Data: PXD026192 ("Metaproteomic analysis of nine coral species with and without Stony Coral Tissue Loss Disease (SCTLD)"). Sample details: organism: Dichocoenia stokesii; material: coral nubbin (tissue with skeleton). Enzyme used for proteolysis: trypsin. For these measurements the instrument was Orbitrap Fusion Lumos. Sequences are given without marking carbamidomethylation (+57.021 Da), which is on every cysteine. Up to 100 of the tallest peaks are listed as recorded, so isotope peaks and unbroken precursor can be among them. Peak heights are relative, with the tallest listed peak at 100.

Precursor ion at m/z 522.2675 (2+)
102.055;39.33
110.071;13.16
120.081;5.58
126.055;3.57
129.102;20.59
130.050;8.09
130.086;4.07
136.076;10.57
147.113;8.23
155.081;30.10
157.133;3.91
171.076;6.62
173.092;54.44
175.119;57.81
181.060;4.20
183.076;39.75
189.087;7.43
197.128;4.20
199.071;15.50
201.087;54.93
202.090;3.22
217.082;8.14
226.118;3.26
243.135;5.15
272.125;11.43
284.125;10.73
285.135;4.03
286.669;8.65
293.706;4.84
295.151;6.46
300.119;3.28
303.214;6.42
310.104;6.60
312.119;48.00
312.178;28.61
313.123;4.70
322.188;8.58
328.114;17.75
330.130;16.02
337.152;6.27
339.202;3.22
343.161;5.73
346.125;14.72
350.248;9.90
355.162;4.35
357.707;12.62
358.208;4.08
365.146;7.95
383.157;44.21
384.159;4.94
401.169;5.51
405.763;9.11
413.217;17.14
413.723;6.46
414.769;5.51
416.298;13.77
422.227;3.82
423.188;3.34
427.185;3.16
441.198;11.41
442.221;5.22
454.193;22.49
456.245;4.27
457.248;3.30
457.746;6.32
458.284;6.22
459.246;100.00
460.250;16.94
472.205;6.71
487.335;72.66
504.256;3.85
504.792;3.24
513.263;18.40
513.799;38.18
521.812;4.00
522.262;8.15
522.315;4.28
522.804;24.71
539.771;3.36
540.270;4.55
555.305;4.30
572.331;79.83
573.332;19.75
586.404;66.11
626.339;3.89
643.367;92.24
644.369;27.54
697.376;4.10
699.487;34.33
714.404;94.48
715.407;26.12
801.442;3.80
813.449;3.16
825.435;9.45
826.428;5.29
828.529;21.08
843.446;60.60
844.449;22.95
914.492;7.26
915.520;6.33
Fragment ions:
- 175.119: y1
- 312.178: y2
- 459.246: y3
- 572.331: y4
- 286.669: y4 2+
- 643.367: y5
- 322.188: y5 2+
- 714.404: y6
- 357.707: y6 2+
- 843.446: y7
- 422.227: y7 2+
- 914.492: y8
- 457.746: y8 2+
- 201.087: b2
- 330.130: b3
- 401.169: b4
- 472.205: b5
- 295.151: y2-NH3
- 442.221: y3-NH3
- 555.305: y4-NH3
- 626.339: y5-NH3
- 697.376: y6-NH3
- 825.435: y7-H2O
- 183.076: b2-H2O
- 312.119: b3-H2O
- 383.157: b4-H2O
- 454.193: b5-H2O
- 102.055: a1
- 173.092: a2
- 513.263: precursor-H2O 2+
- 272.125: internal-AEA
- 285.135: internal-FH
- 343.161: internal-AEAA
- 110.071: imm H
- 120.081: imm F
- 202.090: b2 13C
- 313.123: b3-H2O 13C
- 358.208: y6 2+ 13C
- 384.159: b4-H2O 13C
- 460.250: y3 13C
- 573.332: y4 13C
- 644.369: y5 13C
- 715.407: y6 13C
- 844.449: y7 13C
Ranking:
  EAEAAIFHR [0.99]
PTMs: none | Theoretical neutral mass: 1042.5196 Da | Intensity explained: 64% | Bonds covered: 8 of 8 | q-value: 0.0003 | Residues the ladder does not order: none
Further peaks fit a co-eluting peptide: TDEIVALKR, charge 2, m/z 522.81; its peaks: b2 217.082, y2 303.214, b3 346.125, y3 416.298, y4 487.335, y5 586.404, y6 699.487, y7 828.529